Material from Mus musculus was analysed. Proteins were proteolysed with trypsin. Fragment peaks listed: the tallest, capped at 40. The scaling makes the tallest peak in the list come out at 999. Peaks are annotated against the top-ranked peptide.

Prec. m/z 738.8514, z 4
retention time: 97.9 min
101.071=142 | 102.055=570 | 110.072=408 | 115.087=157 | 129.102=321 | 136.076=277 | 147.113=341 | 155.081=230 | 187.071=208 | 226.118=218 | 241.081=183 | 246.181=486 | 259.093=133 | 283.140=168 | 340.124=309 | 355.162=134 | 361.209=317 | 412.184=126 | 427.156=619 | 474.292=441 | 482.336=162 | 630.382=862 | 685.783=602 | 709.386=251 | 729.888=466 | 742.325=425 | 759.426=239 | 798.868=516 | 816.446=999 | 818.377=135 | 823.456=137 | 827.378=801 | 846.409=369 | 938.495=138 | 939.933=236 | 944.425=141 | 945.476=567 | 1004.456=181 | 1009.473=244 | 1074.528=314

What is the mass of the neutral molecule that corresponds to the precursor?
M = (m/z − 1.00728) × 4 = 2951.376 Da.

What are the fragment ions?
* 101.071 = Q immonium
* 102.055 = E immonium
* 110.072 = H immonium
* 129.102 = y1-H2O
* 136.076 = Y immonium
* 147.113 = y1
* 155.081 = int(GP)
* 187.071 = int(EG)
* 226.118 = int(PQ)
* 241.081 = int(EE-H2O)
* 246.181 = y2
* 259.093 = int(EE)
* 283.140 = int(GPQ)
* 340.124 = b3
* 355.162 = int(PQE)
* 361.209 = y3
* 412.184 = int(GPQE)
* 427.156 = b4
* 474.292 = y4
* 630.382 = y6
* 685.783 = b13^2+
* 742.325 = b14^2+
* 759.426 = y7
* 798.868 = b15^2+
* 816.446 = y8
* 818.377 = b16-H2O^2+
* 827.378 = b16^2+
* 939.933 = b18^2+
* 1004.456 = b19^2+
* 1074.528 = y10

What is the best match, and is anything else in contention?
DSHSPEGSTATYHLLGPQEEGEGVLDVK
Est. probability: 0.99
Could also be: nothing close

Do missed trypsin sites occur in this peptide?
None present.

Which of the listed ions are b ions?
b3, b4, b13, b14, b15, b16, b18 and b19.